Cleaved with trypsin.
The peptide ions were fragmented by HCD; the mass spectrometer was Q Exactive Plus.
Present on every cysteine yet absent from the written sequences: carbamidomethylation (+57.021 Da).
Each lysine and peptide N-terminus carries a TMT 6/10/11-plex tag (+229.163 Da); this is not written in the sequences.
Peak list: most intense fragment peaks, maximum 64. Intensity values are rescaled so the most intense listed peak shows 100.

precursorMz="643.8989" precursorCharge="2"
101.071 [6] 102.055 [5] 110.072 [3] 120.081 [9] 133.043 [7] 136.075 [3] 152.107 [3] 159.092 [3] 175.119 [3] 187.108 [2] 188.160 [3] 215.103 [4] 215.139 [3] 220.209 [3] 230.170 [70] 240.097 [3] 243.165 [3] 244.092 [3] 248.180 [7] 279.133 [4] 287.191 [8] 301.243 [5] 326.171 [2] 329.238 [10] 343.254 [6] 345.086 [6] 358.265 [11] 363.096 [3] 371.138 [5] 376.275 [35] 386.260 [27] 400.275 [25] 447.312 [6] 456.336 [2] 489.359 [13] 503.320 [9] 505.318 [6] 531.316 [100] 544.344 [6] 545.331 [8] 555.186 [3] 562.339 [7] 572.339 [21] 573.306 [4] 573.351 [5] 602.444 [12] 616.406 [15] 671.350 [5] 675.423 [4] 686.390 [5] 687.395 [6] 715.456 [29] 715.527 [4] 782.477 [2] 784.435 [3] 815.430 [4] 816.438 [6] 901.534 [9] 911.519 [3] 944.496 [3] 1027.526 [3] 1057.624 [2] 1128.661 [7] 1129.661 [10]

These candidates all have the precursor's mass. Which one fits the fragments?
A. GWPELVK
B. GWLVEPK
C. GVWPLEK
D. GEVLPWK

C: GVWPLEK. Matches (b and y ions) = 3 for A, 3 for B, 9 for C and 3 for D.

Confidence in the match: 98%
Fragment matches:
| m/z | ion |
|---|---|
| 376.275 | y1 +K |
| 505.318 | y2 +E |
| 715.456 | y4 +PL |
| 901.534 | y5 +W |
| 287.191 | b1 +G |
| 386.260 | b2 +V |
| 572.339 | b3 +W |
| 782.477 | b5 +PL |
| 911.519 | b6 +E |
| 358.265 | a2 |
| 544.344 | a3 |
| 102.055 | immonium E |
| 159.092 | immonium W |
| 230.170 | tag ion |